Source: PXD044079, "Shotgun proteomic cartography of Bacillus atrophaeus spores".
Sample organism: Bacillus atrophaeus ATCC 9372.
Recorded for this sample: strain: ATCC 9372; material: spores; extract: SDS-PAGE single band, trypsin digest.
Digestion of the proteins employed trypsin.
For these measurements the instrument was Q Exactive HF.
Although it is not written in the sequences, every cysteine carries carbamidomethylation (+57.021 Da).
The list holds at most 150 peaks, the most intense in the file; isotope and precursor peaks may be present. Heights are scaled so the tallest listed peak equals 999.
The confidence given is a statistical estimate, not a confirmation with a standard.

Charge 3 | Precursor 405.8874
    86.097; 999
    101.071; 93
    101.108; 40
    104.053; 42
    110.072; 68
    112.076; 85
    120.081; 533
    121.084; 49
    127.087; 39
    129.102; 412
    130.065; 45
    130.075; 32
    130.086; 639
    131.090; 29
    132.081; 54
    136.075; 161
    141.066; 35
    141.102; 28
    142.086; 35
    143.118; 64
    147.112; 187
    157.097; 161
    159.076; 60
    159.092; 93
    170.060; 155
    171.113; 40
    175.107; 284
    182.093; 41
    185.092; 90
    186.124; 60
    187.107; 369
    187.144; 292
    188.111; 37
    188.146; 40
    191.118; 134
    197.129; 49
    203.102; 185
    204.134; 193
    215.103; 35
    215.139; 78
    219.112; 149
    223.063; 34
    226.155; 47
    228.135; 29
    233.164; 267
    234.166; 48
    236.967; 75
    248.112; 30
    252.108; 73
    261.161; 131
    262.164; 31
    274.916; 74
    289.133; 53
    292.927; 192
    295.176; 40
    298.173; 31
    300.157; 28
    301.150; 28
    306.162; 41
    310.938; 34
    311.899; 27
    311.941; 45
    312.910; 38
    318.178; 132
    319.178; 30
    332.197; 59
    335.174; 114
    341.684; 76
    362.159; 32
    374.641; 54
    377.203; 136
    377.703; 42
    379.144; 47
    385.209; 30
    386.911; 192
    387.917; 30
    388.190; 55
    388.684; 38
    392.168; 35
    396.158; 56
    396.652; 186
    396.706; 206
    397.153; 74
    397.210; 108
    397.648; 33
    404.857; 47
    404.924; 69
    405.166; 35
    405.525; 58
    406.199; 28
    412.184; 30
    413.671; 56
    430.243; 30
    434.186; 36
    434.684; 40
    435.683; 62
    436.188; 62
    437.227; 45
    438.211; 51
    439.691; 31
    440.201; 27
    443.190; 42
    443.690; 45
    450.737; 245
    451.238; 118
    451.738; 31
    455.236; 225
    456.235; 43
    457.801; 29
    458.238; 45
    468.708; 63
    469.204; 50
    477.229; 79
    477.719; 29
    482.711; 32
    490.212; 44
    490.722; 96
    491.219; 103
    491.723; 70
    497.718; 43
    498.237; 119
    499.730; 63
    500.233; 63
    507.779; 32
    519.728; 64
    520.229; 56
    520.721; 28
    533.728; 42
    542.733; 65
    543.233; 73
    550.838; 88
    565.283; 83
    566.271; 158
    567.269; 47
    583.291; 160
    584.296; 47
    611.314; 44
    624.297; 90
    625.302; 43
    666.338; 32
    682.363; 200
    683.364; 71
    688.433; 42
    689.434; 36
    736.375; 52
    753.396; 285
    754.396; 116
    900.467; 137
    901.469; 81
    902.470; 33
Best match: TTIFAVQHNGK, secure
Modifications: none | Mass error: -0.3 ppm | Explained intensity: 60% | Protein: ATP-dependent protease subunit HslV (hslV, A0ABM5LWG7) | Order not shown by the fragments: none
Fragment ions: immonium L/I = 86.10, y(1)-NH3 = 130.09, immonium F = 120.08, y(1)-H2O = 129.10, y(2)-NH3 = 187.11, TI-CO internal = 187.14, y(7) = 753.40, a(2) = 175.11, IF-CO internal = 233.16, y(8)²⁺ = 450.74, y(4) = 455.24, y(6) = 682.36, y(2) = 204.13, y(1) = 147.11, b(2) = 203.10, y(5) = 583.29, y(5)-NH3 = 566.27, FA internal = 219.11, y(8) = 900.47, y(7)²⁺ = 377.20, FA-CO internal = 191.12, y(3) = 318.18, IF internal = 261.16, y(8)²⁺ M+1 = 451.24, y(7) M+1 = 754.40, immonium Q = 101.07, b(2)-H2O = 185.09, y(8) M+1 = 901.47, TI internal = 215.14, y(6)²⁺ = 341.68, HN internal = 252.11, y(6) M+1 = 683.36, immonium H = 110.07, AV-CO internal = 143.12, y(2)-H2O = 186.12, IFA internal = 332.20, y(7)-NH3 = 736.38, y(4)-NH3 = 438.21, TI-H2O internal = 197.13, immonium F M+1 = 121.08, IF-CO internal M+1 = 234.17, y(5)-NH3 M+1 = 567.27, y(5) M+1 = 584.30, y(4)-H2O = 437.23, y(4) M+1 = 456.24, y(7)²⁺ M+1 = 377.70, immonium K = 101.11, TI-CO internal M+1 = 188.15, AV internal = 171.11, y(2)-NH3 M+1 = 188.11, y(8) M+2 = 902.47, y(8)²⁺ M+2 = 451.74, IF internal M+1 = 262.16, b(3)-H2O = 298.17, y(3) M+1 = 319.18, y(1)-NH3 M+1 = 131.09, VQ internal = 228.14, y(3)-NH3 = 301.15